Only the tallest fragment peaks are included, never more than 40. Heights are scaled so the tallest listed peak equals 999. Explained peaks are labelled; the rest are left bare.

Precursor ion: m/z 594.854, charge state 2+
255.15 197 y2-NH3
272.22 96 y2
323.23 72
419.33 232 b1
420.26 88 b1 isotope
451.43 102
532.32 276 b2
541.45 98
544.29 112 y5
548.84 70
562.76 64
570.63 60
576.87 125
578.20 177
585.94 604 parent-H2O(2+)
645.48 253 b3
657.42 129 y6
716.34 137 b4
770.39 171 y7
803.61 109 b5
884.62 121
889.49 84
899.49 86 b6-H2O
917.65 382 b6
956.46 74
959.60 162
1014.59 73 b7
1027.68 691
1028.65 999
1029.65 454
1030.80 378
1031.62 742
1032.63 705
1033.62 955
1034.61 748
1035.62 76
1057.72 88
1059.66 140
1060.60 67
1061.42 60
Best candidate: (tmtpro)-NILASNPR
Conf.: confident, 99%
Modified residues: a TMTpro tag on the N-terminus
Share of listed intensity explained: 29%
Cleavages seen: 7 of 7
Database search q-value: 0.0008
Stretches of unproven order: none

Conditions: Organism of origin: Homo sapiens. Cleaved with trypsin. Acquisition details: instrument Orbitrap Eclipse, fragmentation CID. Expect fragment mass errors of up to 0.5 m/z.